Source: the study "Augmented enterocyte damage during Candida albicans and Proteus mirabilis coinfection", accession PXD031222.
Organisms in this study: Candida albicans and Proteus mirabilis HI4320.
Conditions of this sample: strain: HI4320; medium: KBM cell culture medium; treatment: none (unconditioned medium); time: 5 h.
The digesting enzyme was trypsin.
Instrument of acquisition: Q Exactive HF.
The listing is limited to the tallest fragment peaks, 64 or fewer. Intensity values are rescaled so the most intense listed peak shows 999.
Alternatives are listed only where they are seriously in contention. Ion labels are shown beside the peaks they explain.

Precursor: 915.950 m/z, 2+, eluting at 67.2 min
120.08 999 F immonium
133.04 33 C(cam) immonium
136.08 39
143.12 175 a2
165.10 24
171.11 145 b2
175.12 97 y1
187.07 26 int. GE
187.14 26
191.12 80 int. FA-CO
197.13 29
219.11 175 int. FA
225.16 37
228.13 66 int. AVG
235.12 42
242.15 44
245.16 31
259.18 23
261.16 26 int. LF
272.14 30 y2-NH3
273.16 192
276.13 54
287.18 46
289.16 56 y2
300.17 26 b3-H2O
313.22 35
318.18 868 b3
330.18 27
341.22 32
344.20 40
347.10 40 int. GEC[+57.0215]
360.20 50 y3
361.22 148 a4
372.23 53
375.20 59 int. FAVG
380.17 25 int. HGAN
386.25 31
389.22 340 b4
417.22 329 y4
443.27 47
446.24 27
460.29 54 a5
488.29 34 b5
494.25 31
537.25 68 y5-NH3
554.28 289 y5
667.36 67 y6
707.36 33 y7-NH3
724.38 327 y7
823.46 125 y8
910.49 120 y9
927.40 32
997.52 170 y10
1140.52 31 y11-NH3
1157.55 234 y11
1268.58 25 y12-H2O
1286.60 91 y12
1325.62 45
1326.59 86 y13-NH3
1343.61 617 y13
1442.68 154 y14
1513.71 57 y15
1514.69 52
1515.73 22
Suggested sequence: GLFAVGEC[+57.0215]SSVGLHGANR 99%
Matched intensity: 86%
Cleavages seen: 16 of 17
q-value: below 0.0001
From protein: Fumarate reductase flavoprotein subunit (frdA, B4EWY7)
Taxon: Proteus mirabilis
Observed mass: 1829.885 Da